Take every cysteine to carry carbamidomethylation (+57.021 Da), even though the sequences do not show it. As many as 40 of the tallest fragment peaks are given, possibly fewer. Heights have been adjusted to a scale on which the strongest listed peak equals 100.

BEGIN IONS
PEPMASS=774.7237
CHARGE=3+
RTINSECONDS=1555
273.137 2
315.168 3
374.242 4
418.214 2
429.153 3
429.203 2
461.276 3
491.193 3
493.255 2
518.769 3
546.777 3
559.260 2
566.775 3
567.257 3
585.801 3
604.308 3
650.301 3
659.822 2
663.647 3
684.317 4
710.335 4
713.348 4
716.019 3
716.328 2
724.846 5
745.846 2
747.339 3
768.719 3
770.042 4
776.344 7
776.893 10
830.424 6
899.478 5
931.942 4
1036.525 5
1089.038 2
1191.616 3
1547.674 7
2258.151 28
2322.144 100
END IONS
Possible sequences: {"RCELTGIGPM[Oxidation]VGHNVSHSNIK": "90%"}
PTMs: oxidation on M10 | Elemental formula: C96H160N32O31S2 | Calculated mass: 2321.1369 Da | Mass error: +5.3 ppm | Bond coverage: 6 of 20 | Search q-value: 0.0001 | Species: Caulobacter vibrioides | Order taken from the database: R1-L4, T5-I7, G8-M10, G12-H17, N19-K21
Ion assignments: 2322.14 precursor | 830.42 b7 | 374.24 y3 | 768.72 precursor-H2O^3 | 546.78 y10^2 | 429.15 b3-NH3 | 1191.62 y11 | 461.28 y4 | 559.26 b4

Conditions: The sample derives from Caulobacter vibrioides NA1000. Conditions of this sample: strain: NA1000; material: whole cells. Proteolysis was carried out with trypsin. Which instrument? timsTOF Pro.